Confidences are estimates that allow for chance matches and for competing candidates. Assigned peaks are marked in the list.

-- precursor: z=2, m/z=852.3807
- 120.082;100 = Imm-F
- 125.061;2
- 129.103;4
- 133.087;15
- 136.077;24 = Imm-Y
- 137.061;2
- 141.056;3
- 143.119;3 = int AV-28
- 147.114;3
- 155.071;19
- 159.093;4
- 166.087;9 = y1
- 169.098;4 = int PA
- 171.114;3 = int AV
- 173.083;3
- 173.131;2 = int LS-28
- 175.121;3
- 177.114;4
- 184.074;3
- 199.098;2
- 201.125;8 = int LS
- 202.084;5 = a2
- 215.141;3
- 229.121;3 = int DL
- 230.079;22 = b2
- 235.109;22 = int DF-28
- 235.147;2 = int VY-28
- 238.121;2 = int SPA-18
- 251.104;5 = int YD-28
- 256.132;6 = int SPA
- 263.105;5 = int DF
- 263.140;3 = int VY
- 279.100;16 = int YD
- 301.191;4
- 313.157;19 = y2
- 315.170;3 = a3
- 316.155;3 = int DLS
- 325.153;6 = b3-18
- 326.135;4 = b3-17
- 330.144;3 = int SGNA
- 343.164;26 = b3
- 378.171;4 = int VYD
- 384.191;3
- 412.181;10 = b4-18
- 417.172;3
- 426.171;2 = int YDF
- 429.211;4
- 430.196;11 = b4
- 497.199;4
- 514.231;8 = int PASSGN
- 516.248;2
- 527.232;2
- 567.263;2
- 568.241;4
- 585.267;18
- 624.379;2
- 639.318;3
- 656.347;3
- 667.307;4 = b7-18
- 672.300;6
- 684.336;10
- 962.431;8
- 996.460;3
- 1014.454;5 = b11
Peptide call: NDLSPASSGNAVYDFF - strong
Formula: C76H106N18O27
Calculated mass: 1702.7475 Da
Mass error: -0.4 ppm
Share of listed intensity explained: 70%
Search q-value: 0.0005
Specificity: one end was not made by the enzyme
Order not fixed by the main ion series: N1-D2, P5-A11, V12-D14

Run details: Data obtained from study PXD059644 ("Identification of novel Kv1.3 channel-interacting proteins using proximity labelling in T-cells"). The sample derives from Homo sapiens. Recorded for this sample: strain: Jurkat clone E6-1; material: cells; medium: RPMI-1640 with 10% FBS. Enzymatic digestion was performed using trypsin. MS used: Q Exactive. These are deconvoluted peaks, so an ion of higher charge, the precursor included, can appear at its 1+ m/z.